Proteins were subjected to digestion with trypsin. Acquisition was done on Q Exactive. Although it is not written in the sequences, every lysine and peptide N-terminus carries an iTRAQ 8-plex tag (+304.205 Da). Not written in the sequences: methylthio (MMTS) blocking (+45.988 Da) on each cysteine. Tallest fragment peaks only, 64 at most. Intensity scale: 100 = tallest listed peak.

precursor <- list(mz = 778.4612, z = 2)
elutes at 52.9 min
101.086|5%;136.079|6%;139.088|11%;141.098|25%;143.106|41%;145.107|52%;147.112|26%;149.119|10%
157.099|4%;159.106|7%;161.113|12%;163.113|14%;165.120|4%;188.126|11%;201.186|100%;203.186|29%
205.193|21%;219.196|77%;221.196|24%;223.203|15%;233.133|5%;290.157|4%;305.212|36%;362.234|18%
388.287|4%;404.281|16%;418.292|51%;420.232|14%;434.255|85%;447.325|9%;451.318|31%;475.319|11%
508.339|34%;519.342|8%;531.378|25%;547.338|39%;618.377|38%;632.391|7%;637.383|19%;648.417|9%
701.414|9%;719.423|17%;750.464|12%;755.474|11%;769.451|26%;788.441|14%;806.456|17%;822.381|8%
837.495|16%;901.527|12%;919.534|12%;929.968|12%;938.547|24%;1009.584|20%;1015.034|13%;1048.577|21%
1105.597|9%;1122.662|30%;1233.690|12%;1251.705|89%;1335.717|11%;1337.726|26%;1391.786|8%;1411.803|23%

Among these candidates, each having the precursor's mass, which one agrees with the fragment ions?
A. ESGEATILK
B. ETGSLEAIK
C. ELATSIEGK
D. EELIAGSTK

Answer: C, ELATSIEGK. Matched b and y ions: 4 for A, 4 for B, 16 for C and 4 for D.

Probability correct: 99%
Peak identities: 305.212 intact tag; 434.255 b(1); 451.318 y(1); 508.339 y(2); 519.342 a(2); 547.338 b(2); 618.377 b(3); 637.383 y(3); 701.414 b(4)-H2O; 719.423 b(4); 750.464 y(4); 769.451 parent-H2O++; 788.441 b(5)-H2O; 806.456 b(5); 837.495 y(5); 901.527 b(6)-H2O; 919.534 b(6); 938.547 y(6); 1009.584 y(7); 1048.577 b(7); 1105.597 b(8); 1122.662 y(8)